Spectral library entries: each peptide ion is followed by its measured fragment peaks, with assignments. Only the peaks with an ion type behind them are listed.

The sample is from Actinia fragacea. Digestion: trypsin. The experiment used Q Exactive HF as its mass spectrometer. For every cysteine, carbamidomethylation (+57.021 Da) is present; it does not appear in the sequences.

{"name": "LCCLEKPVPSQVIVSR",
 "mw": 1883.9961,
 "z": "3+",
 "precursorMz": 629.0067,
 "x": [101.071, 102.055, 133.043, 158.092, 175.118, 246.126, 274.121, 361.218, 403.162, 434.152, 443.260, 474.302, 573.367, 701.431, 788.457, 806.446, 885.512, 1000.489, 1081.631],
 "relInt": [248, 321, 283, 172, 417, 450, 651, 230, 211, 273, 330, 553, 422, 215, 401, 348, 999, 184, 693],
 "ion": ["immonium Q", "immonium E", "immonium C(cam)", "y(1)-NH3", "y(1)", "a(2)", "b(2)", "y(3)", "CLE internal", "b(3)", "y(8)^2", "y(4)", "y(5)", "y(6)", "y(7)", "y(14)^2", "y(8)", "b(8)", "y(10)"]}
Confidence in the match: 0.99

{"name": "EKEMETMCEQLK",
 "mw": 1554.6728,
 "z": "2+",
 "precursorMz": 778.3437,
 "x": [102.055, 129.102, 130.086, 147.112, 240.133, 258.144, 260.195, 369.175, 370.243, 371.227, 387.186, 388.254, 418.137, 517.295, 677.325, 713.818, 769.334, 808.366, 909.412, 1038.454, 1169.494, 1280.521, 1298.537],
 "relInt": [85, 999, 96, 308, 754, 159, 264, 298, 98, 98, 396, 591, 92, 105, 279, 157, 233, 243, 468, 414, 528, 101, 500],
 "ion": ["a(1)", "y(1)-H2O", "y(1)-NH3", "y(1)", "b(2)-H2O", "b(2)", "y(2)", "b(3)-H2O", "y(3)-H2O", "y(3)-NH3", "b(3)", "y(3)", "CEQ internal", "y(4)", "y(5)", "y(11)^2", "precursor-H2O^2", "y(6)", "y(7)", "y(8)", "y(9)", "y(10)-H2O", "y(10)"]}
Confidence in the match: 0.99